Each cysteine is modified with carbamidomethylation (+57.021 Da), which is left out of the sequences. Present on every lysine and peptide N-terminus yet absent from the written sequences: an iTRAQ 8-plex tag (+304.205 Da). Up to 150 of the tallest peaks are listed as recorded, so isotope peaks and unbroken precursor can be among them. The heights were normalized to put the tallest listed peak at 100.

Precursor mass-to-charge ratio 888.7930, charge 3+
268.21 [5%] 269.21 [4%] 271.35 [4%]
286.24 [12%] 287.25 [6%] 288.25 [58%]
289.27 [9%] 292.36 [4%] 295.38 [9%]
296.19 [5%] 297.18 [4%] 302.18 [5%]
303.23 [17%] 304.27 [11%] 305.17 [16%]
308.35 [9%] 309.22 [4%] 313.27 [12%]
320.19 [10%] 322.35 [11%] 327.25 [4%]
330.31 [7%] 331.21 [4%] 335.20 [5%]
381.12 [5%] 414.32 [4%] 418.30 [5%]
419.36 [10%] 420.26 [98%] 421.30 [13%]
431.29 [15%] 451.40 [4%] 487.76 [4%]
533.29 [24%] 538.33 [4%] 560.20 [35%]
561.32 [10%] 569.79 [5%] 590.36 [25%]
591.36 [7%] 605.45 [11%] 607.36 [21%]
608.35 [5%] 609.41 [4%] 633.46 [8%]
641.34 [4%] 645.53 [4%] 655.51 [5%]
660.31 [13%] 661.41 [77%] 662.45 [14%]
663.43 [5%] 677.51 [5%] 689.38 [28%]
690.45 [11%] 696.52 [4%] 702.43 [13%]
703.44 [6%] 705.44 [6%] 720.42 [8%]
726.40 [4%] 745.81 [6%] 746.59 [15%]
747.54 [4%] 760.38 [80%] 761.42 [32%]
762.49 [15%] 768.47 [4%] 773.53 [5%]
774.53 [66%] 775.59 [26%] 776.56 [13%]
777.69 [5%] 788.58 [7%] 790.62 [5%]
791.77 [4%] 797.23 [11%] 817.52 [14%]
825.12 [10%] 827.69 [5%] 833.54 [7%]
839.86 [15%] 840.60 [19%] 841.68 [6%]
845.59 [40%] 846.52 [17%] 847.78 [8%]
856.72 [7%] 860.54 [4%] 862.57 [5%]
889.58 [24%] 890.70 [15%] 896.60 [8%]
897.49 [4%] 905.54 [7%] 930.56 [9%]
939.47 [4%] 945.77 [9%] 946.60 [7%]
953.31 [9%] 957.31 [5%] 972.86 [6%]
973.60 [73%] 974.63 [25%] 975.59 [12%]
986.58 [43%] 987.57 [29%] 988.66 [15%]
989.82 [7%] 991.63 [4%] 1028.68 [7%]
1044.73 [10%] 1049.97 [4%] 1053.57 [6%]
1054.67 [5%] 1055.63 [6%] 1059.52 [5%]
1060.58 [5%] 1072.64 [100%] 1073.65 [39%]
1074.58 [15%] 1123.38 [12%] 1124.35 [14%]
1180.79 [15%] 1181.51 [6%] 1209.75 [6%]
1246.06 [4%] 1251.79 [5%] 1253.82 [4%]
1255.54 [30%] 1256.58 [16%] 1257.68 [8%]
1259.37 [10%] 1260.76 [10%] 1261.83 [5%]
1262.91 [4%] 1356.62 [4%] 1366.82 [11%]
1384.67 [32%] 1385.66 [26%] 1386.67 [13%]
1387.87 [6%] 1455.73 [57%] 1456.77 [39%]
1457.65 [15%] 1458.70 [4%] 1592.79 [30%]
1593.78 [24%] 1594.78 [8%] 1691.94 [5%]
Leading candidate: unidentified

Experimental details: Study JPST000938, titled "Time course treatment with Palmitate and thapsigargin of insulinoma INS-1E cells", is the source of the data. Material from Rattus rattus was analysed. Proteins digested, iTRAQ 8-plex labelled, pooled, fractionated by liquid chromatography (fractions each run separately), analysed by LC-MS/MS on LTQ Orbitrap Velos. Conditions of this sample: material: INS-1E insulinoma cells; strain: INS-1E. The proteins had been digested by trypsin. Instrument: LTQ Orbitrap Velos; fragmentation: CID. Fragments were measured at unit resolution, so match them within 0.5 m/z.